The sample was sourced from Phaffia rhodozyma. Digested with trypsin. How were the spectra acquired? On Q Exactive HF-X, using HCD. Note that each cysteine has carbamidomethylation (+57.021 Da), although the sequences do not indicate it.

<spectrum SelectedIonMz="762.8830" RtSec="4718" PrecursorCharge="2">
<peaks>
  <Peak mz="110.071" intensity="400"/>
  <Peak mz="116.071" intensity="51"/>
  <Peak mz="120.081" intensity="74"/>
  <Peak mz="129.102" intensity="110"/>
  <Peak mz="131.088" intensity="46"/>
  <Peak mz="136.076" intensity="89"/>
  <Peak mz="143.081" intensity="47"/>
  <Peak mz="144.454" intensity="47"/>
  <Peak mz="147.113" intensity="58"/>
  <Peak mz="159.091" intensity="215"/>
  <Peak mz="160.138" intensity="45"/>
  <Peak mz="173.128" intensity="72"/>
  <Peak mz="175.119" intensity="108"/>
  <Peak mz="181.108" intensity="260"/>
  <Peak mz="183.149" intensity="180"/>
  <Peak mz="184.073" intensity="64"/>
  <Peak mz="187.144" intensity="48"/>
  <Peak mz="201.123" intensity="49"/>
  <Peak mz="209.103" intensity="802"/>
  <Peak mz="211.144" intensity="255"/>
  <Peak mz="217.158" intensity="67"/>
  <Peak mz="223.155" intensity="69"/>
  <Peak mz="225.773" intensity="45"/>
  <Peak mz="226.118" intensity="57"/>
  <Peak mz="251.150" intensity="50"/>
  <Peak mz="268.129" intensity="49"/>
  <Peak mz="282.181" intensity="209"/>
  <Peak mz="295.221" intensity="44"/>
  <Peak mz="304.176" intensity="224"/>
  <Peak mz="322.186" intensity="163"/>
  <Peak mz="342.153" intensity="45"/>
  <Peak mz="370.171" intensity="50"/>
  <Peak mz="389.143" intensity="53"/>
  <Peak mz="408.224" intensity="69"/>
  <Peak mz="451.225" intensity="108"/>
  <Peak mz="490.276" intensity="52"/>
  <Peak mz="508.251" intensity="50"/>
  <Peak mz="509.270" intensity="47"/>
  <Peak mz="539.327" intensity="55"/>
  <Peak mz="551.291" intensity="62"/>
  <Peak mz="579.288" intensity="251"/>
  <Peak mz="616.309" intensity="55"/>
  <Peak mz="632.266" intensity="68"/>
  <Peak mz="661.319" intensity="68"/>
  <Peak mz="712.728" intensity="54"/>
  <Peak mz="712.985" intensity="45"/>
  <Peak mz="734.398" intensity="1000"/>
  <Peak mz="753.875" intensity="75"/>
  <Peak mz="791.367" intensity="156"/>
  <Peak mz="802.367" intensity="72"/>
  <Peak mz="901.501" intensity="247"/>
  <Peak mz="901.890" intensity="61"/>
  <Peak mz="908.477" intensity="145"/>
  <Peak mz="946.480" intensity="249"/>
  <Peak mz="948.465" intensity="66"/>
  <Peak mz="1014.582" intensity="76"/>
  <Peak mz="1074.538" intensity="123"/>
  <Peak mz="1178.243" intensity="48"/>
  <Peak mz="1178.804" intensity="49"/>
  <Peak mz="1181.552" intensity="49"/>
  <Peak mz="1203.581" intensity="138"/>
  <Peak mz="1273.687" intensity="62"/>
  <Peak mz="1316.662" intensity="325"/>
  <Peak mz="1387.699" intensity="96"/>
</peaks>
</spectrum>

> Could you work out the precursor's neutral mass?
By the relation M = (m/z − 1.00728) × 2, M is 1523.751 Da.

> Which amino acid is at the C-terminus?
R (arginine).

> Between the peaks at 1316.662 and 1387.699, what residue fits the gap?
Between the peaks lies a gap of 71.037, matching alanine (A), for which the residue mass is 71.037.

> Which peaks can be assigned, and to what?
175.119 [y_1 +R], 490.276 [y_4 +PAF], 734.398 [y_6 +PF], 946.480 [y_8 +PD], 1074.538 [y_10 +GA], 1316.662 [y_12 +LE], 1387.699 [y_13 +A], 209.103 [b_2 +HA], 322.186 [b_3 +L], 451.225 [b_4 +E], 508.251 [b_5 +G], 579.288 [b_6 +A], 791.367 [b_8 +PD], 1203.581 [b_12], 304.176 [b_3-H2O], 181.108 [a_2], 551.291 [a_6], 753.875 [precursor-H2O^2], 226.118 [int(GAP)], 110.071 [Imm-H], 120.081 [Imm-F]

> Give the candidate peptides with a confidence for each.
HALEGAPDPFPAFR, 99%

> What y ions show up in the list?
y1, y4, y6, y8, y10, y12 and y13.

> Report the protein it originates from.
Vigilin (A0A0F7SKU2), residues 13 to 26.